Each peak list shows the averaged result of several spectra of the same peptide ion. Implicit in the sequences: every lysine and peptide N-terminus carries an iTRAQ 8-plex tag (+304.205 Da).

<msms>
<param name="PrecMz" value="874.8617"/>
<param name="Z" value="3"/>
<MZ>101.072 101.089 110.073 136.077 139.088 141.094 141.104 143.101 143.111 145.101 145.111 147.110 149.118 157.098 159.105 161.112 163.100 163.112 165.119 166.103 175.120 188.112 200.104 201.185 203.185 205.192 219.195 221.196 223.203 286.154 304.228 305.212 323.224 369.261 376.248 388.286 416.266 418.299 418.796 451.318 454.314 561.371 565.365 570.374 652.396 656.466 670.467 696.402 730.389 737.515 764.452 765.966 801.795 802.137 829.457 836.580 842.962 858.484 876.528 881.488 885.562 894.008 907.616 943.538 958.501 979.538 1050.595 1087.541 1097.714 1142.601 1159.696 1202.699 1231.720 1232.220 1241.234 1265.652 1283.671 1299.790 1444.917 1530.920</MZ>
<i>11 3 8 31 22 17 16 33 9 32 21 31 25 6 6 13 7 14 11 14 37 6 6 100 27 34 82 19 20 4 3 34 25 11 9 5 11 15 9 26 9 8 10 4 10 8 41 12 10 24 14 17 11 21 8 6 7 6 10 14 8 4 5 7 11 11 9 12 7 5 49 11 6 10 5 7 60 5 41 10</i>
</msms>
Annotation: 175.120 y1 +R, 416.266 y3 +IQ, 730.389 y6 +NAE, 829.457 y7 +V, 958.501 y8 +E, 1087.541 y9 +E, 1283.671 y11 +PV, 858.484 y12^2+ +K, 894.008 y13^2+ +A, 943.538 y14^2+ +V, 737.515 b1 +K, 369.261 b1^2+, 836.580 b2 +V, 418.796 b2^2+, 907.616 b3 +A, 454.314 b3^2+, 670.467 b4^2+ +K, 286.154 y2-NH3, 1265.652 y11-H2O, 101.072 Q immonium, 305.212 intact tag
First choice: KVAKPVEEVNAEIQR (99%)
Mods: only the fixed ones
Elemental formula: C95[13C]21H200N31[15N]3O33
Monoisotopic mass: 2621.5633 Da
Bonds covered: 10 of 14
Protein: Peptide deformylase (def, P0A6K3)
Protein positions: 16-30
Organism: Escherichia coli
Order taken from the database: P5-V6, N10-E12, I13-Q14

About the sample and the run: The sample comes from Escherichia coli. Fragmentation = HCD.